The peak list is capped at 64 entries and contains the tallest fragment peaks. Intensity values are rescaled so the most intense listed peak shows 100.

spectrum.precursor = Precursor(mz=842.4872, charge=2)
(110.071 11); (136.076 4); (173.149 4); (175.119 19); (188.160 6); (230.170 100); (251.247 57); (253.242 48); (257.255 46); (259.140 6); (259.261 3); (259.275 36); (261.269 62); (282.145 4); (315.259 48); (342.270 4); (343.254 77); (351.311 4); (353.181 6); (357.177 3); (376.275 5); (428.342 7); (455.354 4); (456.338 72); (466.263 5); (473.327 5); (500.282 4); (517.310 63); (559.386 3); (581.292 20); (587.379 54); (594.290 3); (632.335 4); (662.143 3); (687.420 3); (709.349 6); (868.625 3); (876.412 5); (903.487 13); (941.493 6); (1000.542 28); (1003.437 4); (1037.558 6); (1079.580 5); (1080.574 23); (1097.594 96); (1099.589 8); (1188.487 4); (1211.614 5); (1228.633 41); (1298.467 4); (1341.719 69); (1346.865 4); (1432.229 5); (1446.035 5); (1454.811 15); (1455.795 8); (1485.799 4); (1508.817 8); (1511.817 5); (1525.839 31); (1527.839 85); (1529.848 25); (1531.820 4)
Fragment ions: y1 175.12, whole tag 230.17, y2-NH3 259.14, internal PPS 282.15, a1 315.26, b1 343.25, internal PPSA 353.18, internal LDQ 357.18, a2 428.34, b2 456.34, internal PPSAL 466.26, y4-NH3 500.28, y4 517.31, a3 559.39, internal PPSALD 581.29, b3 587.38, y5 632.34, y8 903.49, y9 1000.54, y10-H2O 1079.58, y10-NH3 1080.57, y10 1097.59, y11-NH3 1211.61, y11 1228.63, y12 1341.72
Hits:
  [TMT6plex]-IIMPPSALDQLTR	99%
Formula: C72[13C]4H131N18[15N]O21S
Bonds covered: 8 of 12
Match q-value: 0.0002
Protein's organism: Mytilus galloprovincialis
Stretches of unproven order: S6-L8, Q10-T12

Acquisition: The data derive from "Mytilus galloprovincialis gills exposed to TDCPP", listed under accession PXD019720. Source organism: Mytilus galloprovincialis. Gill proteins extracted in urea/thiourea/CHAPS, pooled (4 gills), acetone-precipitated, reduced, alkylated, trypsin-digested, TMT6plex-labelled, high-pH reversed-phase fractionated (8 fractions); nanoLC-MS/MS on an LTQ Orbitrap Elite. Recorded for this sample: run type: fraction series; material: gills; mixed conditions: control, solvent control (acetone) and TDCPP 10 µg/L at 7 and 28 days; extract: high pH reversed-phase peptide fraction; fraction: fraction 7. Proteins were subjected to digestion with trypsin. MS/MS acquired on LTQ Orbitrap Elite.